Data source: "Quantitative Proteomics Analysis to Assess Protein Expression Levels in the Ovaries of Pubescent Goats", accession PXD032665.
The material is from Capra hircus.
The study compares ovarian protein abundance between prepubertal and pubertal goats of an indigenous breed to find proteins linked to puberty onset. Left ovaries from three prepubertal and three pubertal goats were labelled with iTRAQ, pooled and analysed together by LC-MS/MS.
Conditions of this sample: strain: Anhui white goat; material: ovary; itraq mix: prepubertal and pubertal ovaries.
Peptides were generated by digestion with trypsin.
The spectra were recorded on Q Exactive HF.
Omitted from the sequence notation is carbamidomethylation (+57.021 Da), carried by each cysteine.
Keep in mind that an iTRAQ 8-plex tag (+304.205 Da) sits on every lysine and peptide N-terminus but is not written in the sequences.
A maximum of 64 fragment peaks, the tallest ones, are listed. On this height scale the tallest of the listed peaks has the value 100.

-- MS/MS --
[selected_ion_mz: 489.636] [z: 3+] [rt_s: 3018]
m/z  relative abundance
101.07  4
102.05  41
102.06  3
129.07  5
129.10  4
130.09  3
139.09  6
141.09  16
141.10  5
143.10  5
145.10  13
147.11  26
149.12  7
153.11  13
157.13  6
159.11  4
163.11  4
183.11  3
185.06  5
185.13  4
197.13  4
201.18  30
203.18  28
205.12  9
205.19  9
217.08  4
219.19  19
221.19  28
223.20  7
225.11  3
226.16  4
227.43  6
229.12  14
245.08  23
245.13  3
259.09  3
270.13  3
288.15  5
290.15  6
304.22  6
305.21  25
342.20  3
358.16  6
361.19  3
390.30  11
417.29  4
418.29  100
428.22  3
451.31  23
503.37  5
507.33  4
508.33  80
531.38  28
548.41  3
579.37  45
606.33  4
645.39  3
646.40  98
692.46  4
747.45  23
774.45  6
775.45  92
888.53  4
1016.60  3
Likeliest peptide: LLDELAGK (confident)
Formula: C52[13C]14H115N15[15N]2O19; Explained intensity: 66%; Cleavages seen: 7 of 7; Observed mass: 1465.886 Da
Identified fragments:
* 101.07 = int. AG-28
* 102.05 = immonium E
* 129.07 = int. AG
* 157.13 = int. LA-28
* 185.13 = int. LA
* 226.16 = y1(2+)
* 229.12 = int. LD
* 245.08 = int. DE
* 305.21 = intact tag
* 390.30 = a1
* 418.29 = b1
* 451.31 = y1
* 508.33 = y2
* 531.38 = b2
* 579.37 = y3
* 646.40 = b3
* 692.46 = y4
* 747.45 = a4
* 775.45 = b4
* 888.53 = b5
* 1016.60 = b7